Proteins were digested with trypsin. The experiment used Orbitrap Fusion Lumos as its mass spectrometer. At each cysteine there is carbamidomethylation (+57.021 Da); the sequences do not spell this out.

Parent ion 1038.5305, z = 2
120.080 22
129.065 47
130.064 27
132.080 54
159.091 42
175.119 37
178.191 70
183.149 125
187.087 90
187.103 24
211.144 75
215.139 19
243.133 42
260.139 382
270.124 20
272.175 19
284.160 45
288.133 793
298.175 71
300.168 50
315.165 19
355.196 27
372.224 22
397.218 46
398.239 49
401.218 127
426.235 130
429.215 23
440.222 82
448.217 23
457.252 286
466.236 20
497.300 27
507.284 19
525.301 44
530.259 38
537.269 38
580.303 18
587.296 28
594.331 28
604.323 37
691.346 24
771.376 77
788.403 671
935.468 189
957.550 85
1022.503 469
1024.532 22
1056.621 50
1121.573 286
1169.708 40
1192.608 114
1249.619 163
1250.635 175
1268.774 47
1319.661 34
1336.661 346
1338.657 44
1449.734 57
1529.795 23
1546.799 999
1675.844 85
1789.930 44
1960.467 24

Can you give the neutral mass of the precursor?
A neutral mass of 2075.046 Da follows from (m/z − 1.00728) × 2.

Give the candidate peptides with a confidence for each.
TWLEPLSGAVSFPSFPAGGR
Confidence in the match: firm, 99%

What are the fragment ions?
175.119 = y1, 457.252 = y5, 604.323 = y6, 691.346 = y7, 788.403 = y8, 935.468 = y9, 1022.503 = y10, 1121.573 = y11, 1192.608 = y12, 1249.619 = y13, 1336.661 = y14, 1449.734 = y15, 1546.799 = y16, 1675.844 = y17, 288.133 = b2, 401.218 = b3, 530.259 = b4, 440.222 = y5-NH3, 587.296 = y6-NH3, 771.376 = y8-NH3, 270.124 = b2-H2O, 260.139 = a2, 129.065 = int(GA), 183.149 = int(PL-CO), 211.144 = int(PL), 215.139 = int(LE-CO), 243.133 = int(LE), 272.175 = int(WL-CO), 298.175 = int(PLS), 300.168 = int(WL), 315.165 = int(SGAV), 355.196 = int(PLSG), 426.235 = int(PLSGA), 429.215 = int(WLE), 525.301 = int(PLSGAV), 120.080 = Imm-F, 159.091 = Imm-W

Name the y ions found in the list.
y1, y5, y6, y7, y8, y9, y10, y11, y12, y13, y14, y15, y16 and y17.

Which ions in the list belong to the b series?
b2, b3 and b4.

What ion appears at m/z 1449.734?
m/z 1449.734 is labelled y15, which refers to the last 15 residues (LSGAVSFPSFPAGGR), charge 1+.